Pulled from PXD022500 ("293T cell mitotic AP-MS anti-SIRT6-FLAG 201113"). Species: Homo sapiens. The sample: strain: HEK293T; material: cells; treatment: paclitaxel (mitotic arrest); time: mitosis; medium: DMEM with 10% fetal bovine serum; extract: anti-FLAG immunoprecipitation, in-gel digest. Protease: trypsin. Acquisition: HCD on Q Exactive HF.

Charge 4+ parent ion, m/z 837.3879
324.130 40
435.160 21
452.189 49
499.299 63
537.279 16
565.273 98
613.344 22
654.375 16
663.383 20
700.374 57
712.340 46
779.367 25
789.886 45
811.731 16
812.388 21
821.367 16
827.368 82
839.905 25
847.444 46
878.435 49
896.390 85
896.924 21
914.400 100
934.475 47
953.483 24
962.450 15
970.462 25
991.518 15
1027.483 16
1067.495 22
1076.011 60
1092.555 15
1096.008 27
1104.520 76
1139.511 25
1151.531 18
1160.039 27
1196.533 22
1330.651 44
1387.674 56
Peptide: [+57.0215]-HEQIFDSPQGPNFNGPHGPGNQSFSNPLNR, 0.55 or H[+57.0215]EQIFDSPQGPNFNGPHGPGNQSFSNPLNR, 0.15
Too few site-determining ions to place the modification firmly.
Neutral mass: 3345.522 Da
Peaks accounted for for the first candidate: b7 914.400, b4 565.273, b7-H2O 896.390, b6 827.368, y21^2 1104.520, y4 499.299, y20^2 1076.011, y6 700.374, y13 1387.674, b3 452.189, y8 934.475, b5 712.340, y7 847.444, y12 1330.651, b2 324.130, y21-NH3^2 1096.008, y22-NH3^2 1160.039, y18^2 970.462, b9 1139.511, y16^2 839.905, y22^3 779.367, y20-NH3^2 1067.495, b10 1196.533, y5 613.344, b3-NH3 435.160, y17^2 896.924, a4 537.279, y19^2 1027.483